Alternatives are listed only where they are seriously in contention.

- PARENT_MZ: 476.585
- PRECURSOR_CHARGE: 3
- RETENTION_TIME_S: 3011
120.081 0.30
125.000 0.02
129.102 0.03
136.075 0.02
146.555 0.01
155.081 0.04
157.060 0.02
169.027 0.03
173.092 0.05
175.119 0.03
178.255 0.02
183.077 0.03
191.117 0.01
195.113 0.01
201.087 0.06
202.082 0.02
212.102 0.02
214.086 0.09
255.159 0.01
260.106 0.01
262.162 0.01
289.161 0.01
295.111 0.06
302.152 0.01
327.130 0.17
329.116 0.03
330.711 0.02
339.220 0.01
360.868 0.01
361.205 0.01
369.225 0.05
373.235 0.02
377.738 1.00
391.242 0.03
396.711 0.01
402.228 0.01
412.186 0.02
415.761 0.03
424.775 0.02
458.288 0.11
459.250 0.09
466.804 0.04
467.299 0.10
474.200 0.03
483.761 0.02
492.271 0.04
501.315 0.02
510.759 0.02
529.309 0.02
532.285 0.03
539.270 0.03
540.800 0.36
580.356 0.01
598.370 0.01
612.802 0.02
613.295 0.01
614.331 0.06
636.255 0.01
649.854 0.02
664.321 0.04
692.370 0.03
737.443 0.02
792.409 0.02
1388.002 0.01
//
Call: EAFPNDPRVINR (firm, 99%)
Calculated monoisotopic mass: 1426.7317 Da; Matched intensity: 66%; Cleavages seen: 8 of 11; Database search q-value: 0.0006; Protein's organism: Homo sapiens; Residues whose order the peaks leave open: N5-D6, P7-R8, V9-I10
Annotated peaks:
imm. F: 120.081
a2: 173.092
y1: 175.119
b2-H2O: 183.077
b2: 201.087
int PN: 212.102
y2: 289.161
int PND: 327.130
y9+++: 360.868
y9+++ 13C: 361.205
y6-NH3++: 369.225
y6++: 377.738
int FPND: 474.200
y8-NH3++: 483.761
y8++: 492.271
y4: 501.315
y9-NH3++: 532.285
y9++: 540.800
int PRVIN: 580.356
y10++: 614.331
y11++: 649.854
y6-NH3: 737.443

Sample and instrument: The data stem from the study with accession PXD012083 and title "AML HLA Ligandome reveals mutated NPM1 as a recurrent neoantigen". Sample species: Homo sapiens. The study profiles HLA class I and class II (HLA-DR) ligandomes of primary acute myeloid leukemia tumor samples and two AML cell lines to look for endogenous neoantigens from recurrent shared mutations such as NPM1. Thirteen patient PBMC samples were each measured three times with complementary acquisition methods on an Orbitrap Elite, and the cell lines were measured on a Fusion Lumos. The sample: clinical group: acute myeloid leukemia; extract: HLA-bound peptides (immunoprecipitation). No digest: the peptides were measured without adding a protease. The experiment used HCD for fragmentation.